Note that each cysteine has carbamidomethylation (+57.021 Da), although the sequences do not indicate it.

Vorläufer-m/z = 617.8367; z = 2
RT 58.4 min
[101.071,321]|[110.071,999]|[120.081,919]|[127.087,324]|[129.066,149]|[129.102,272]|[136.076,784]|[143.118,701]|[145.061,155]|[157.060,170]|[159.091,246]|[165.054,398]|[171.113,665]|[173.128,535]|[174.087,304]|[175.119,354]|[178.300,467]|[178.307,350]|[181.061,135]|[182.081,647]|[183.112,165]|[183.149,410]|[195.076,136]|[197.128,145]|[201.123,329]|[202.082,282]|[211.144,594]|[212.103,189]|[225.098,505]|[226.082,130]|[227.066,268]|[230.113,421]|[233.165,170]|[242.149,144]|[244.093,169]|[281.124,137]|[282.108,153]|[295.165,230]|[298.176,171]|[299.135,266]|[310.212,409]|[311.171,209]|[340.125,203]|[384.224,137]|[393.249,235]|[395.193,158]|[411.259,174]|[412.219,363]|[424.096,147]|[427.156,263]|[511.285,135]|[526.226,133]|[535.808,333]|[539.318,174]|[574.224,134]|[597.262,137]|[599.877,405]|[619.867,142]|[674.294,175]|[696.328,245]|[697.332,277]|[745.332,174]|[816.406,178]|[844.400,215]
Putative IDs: {"NSPLVTQLSLY": "99%"}
Monoisotopic mass: 1233.6605 Da | Share of listed intensity explained: 21% | Bond coverage: 6 of 10 | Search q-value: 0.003 | Specificity: one end was not made by the enzyme
Explained peaks:
- y(1), 182.08
- y(2), 295.17
- b(2), 202.08
- b(3), 299.14
- b(4), 412.22
- b(5), 511.29
- b(3)-H2O, 281.12
- b(3)-NH3, 282.11
- b(4)-NH3, 395.19
- a(2), 174.09
- a(4), 384.22
- Q immonium, 101.07
- Y immonium, 136.08

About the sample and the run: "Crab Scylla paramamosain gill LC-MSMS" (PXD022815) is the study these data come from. The sample material stems from Scylla paramamosain. Peptides were generated by digestion with trypsin. The spectra come from Orbitrap Fusion Lumos, and fragmentation was by HCD.